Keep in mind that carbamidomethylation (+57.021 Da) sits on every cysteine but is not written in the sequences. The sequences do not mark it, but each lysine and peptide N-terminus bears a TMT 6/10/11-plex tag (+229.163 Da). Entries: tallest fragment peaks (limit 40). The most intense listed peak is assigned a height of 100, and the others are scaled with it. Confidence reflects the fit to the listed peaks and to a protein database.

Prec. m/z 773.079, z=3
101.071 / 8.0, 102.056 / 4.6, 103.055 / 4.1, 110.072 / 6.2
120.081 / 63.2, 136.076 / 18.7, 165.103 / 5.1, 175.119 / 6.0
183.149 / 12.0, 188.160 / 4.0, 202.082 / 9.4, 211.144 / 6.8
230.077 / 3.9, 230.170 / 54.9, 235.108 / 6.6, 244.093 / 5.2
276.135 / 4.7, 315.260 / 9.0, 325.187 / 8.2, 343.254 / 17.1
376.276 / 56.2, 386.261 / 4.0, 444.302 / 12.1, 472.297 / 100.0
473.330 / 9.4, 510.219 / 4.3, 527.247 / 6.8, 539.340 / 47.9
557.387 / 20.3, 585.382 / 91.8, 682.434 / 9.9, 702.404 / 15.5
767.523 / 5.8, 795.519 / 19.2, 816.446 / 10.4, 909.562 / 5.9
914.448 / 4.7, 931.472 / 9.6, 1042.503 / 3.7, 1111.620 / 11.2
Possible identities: {"LEIPLNSDFQDNYYK": "99%"}
Modified residues: only the fixed ones; Formula: C101[13C]8H163N21[15N]2O32; Calculated monoisotopic mass: 2316.2044 Da; Matched intensity: 93%; Organism: Mus musculus; Observed mass: 2316.215 Da; Residues whose order the peaks leave open: S7-D8, F9-Q10
Matched peaks:
- y1, 376.276
- y2, 539.340
- y3, 702.404
- y4, 816.446
- y5, 931.472
- b1, 343.254
- b2, 472.297
- b3, 585.382
- b4, 682.434
- b5, 795.519
- b6, 909.562
- b8, 1111.620
- y5-NH3, 914.448
- y6-NH3, 1042.503
- a1, 315.260
- a2, 444.302
- a3, 557.387
- a5, 767.523
- int. IP-CO, 183.149
- int. NS, 202.082
- int. IP, 211.144
- int. DN, 230.077
- int. QD, 244.093
- int. FQ, 276.135
- int. PLN, 325.187
- int. PLNSD, 527.247
- Imm-Q, 101.071
- Imm-E, 102.056
- Imm-F, 120.081
- Imm-Y, 136.076
- whole tag, 230.170

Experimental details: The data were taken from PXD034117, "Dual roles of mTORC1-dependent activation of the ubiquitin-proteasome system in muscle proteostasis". The sample under study is from Mus musculus. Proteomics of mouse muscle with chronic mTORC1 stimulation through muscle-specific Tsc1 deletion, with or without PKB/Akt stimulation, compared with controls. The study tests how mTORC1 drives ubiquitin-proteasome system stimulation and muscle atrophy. Gastrocnemius or tibialis anterior lysed in SDC, trypsin digested, TMT 10-plex labeled, high-pH fractionated into 12 fractions; nanoLC (EASY-nLC 1000, C18, 90 min gradient) on Q Exactive HF, HCD. Sample conditions: material: skeletal muscle. The proteins had been digested by trypsin. The instrument was Q Exactive HF.